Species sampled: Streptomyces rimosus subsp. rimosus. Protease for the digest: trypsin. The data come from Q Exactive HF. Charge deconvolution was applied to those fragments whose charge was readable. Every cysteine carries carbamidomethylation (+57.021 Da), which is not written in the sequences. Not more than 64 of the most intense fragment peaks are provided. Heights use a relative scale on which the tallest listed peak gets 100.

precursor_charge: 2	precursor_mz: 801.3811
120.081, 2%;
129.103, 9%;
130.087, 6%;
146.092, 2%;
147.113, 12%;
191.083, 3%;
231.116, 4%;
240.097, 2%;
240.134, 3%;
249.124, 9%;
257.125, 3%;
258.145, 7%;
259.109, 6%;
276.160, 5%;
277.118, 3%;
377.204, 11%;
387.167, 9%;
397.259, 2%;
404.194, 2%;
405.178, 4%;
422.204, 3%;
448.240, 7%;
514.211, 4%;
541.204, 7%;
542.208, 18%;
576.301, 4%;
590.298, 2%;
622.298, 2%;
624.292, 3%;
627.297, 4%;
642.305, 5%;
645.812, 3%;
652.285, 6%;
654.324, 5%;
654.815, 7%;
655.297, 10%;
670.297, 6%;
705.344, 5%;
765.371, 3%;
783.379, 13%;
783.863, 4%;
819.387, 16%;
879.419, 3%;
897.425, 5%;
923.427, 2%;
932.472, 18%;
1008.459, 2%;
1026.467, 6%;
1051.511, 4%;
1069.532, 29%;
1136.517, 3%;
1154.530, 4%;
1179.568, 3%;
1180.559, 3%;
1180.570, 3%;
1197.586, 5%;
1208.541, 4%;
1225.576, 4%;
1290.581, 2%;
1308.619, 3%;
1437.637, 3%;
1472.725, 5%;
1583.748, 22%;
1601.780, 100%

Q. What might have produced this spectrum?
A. EFQQHLNEQATEK - 0.99

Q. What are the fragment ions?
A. 120.081 immonium F, 129.103 y1-H2O, 130.087 y1-NH3, 147.113 y1, 249.124 a2, 257.125 int(QQ), 258.145 y2-H2O, 259.109 b2-H2O, 276.160 y2, 277.118 b2, 377.204 y3, 387.167 b3-H2O, 404.194 int(FQQ), 405.178 b3, 448.240 y4, 576.301 y5, 590.298 y10-H2O++, 642.305 a5, 652.285 b5-H2O, 654.324 y11-H2O++, 655.297 b11-NH3++, 670.297 b5, 705.344 y6, 765.371 b6-H2O, 783.379 b6, 819.387 y7, 879.419 b7-H2O, 897.425 b7, 932.472 y8, 1008.459 b8-H2O, 1026.467 b8, 1051.511 y9-H2O, 1069.532 y9, 1136.517 b9-H2O, 1154.530 b9, 1180.559 y10-NH3, 1197.586 y10, 1208.541 b10-NH3, 1437.637 b12-H2O, 1472.725 y12

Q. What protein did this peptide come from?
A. N5-carboxyaminoimidazole ribonucleotide mutase (purE, A0ABY3Z507), residues 147 to 159.

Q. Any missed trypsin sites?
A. Zero.

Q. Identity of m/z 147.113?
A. m/z 147.113, ion y1, the last residue (K), charge 1+.

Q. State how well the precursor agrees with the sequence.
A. Taking 801.3814 as the calculated m/z, the error equals -0.3 ppm.